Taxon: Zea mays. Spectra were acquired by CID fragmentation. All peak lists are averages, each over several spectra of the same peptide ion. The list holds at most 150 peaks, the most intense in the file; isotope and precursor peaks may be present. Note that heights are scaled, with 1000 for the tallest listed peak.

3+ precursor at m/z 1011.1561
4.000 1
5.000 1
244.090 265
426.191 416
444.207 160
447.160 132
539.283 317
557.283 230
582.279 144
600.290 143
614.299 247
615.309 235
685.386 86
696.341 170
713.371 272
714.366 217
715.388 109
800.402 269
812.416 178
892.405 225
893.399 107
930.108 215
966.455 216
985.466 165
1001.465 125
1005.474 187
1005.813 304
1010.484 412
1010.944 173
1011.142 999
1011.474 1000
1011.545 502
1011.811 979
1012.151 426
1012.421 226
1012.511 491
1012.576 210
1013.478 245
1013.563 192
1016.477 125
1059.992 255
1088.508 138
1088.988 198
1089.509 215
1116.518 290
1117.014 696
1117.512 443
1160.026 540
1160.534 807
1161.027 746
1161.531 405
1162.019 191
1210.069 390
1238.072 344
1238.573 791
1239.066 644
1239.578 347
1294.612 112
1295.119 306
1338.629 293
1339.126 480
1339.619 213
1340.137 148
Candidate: DQLSLGVSGGSVGMGASHEAEIHGIDVSGHK 0.90
Molecular formula: C126H203N39O46S
What each peak is:
244.09 → b2+
426.19 → b4-H2O+
444.21 → b4+
539.28 → b5-H2O+
557.28 → b5+
614.30 → b6+
685.39 → a7+
696.34 → y13++
713.37 → b7+
714.37 → b7+ M+1
800.40 → b8+
812.42 → y8+
930.11 → y29+++
966.46 → y19++
1001.47 → b11+
1005.47 → parent-NH3+++
1005.81 → parent-NH3+++ M+1
1011.14 → parent+++
1011.47 → parent+++ M+1
1011.81 → parent+++ M+2
1012.15 → parent+++ M+3
1116.52 → y23++
1117.01 → y23++ M+1
1117.51 → y23++ M+2
1160.03 → y24++
1160.53 → y24++ M+1
1161.03 → y24++ M+2
1161.53 → y24++ M+3
1238.07 → y26++
1238.57 → y26++ M+1
1239.07 → y26++ M+2
1239.58 → y26++ M+3
1294.61 → y27++
1295.12 → y27++ M+1